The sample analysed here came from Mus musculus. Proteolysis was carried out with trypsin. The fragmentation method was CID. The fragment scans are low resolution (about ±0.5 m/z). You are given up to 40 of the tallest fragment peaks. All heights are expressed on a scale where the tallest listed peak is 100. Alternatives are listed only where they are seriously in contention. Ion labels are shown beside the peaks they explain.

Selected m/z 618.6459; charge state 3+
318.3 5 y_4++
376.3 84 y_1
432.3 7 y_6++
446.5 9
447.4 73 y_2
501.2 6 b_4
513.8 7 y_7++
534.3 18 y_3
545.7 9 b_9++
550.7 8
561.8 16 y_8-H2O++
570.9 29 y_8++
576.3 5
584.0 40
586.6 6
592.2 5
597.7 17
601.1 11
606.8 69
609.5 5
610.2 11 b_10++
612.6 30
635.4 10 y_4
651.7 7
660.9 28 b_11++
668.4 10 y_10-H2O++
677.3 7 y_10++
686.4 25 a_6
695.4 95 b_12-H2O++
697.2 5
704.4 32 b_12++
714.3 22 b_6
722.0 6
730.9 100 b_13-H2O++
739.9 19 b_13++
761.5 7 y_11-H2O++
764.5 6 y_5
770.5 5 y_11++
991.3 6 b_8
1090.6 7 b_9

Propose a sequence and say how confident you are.
ADQWNVNYVETSAK[TMT6plex]
Posterior probability: 99%
Runners-up: n/a

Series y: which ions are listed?
y1, y2, y3, y4, y5, y6, y7, y8, y10 and y11.

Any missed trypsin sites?
Missed cleavages: none.